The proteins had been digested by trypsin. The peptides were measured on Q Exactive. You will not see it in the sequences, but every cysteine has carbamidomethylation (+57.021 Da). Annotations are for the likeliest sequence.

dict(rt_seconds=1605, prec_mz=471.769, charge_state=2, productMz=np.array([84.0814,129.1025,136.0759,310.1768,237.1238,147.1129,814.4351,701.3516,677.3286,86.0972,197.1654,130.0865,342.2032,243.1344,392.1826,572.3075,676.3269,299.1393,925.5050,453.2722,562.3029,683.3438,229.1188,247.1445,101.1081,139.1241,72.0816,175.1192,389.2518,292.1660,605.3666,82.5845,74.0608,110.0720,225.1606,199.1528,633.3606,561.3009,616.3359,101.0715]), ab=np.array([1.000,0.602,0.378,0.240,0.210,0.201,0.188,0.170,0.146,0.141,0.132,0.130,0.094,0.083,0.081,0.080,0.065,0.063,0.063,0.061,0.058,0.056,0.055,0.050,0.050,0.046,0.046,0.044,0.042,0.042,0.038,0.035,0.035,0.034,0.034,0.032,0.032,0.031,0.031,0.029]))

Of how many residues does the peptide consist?
Number of residues: 7.

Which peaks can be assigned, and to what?
147.1129 y1 +K; 310.1768 y2 +Y; 572.3075 y4 +VY; 701.3516 y5 +E; 814.4351 y6 +I; 633.3606 b5; 129.1025 y1-H2O; 130.0865 y1-NH3; 292.1660 y2-H2O; 683.3438 y5-H2O; 225.1606 b2-NH3; 453.2722 b4-NH3; 616.3359 b5-NH3; 101.1081 a1; 605.3666 a5; 342.2032 int(IEV); 392.1826 int(EVY); 72.0816 imm V; 84.0814 imm K-NH3; 86.0972 imm L/I; 136.0759 imm Y

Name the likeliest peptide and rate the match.
KIEVYYK
Match confidence: 99%

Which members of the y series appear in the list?
y1, y2, y4, y5 and y6.

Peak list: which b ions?
b5.

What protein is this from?
ATPase (FUT82_06425, A0A0B7GVU4, Treponema phagedenis), residues 121 to 127.